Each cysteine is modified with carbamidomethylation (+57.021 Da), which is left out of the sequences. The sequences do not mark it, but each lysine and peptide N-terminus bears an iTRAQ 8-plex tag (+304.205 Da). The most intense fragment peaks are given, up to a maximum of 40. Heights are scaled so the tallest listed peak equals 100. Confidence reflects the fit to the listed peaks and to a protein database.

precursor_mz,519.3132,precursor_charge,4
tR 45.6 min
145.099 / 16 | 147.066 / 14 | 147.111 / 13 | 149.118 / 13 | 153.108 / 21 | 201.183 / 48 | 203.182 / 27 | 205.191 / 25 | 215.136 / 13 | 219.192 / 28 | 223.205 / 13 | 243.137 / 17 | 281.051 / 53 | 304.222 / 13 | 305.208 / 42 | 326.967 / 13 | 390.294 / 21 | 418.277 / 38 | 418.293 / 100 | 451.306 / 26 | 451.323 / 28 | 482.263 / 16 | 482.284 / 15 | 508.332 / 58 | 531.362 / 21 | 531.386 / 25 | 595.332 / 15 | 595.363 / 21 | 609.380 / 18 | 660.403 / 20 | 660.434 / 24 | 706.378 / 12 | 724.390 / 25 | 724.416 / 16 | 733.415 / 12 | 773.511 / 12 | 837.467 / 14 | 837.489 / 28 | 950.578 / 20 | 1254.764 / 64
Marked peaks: 418.293: b1; 1254.764: b8; 508.332: y2; 451.323: y1; 531.386: b2; 660.434: b3; 390.294: a1; 609.380: y3; 773.511: b4
Possible peptides:
  ILELLRPDPNTGK (secure, 99%)
Mods: only the fixed ones; Theoretical neutral mass: 2073.2407 Da; Error: -8.2 ppm; Cleavages seen: 8 of 12; Source protein: Splicing factor 3B subunit 3 (SF3B3, M3WBJ5); Location: 37-49; Species: Felis catus; Measured neutral mass: 2073.224 Da; Order not fixed by the main ion series: L5-D8, P9-N10

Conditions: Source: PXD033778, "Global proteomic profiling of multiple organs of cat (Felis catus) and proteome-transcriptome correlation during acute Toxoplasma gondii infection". Source organism: Felis catus. Conditions of this sample: time: 7 days post-infection. Digestion was done with trypsin. Acquired on TripleTOF 5600.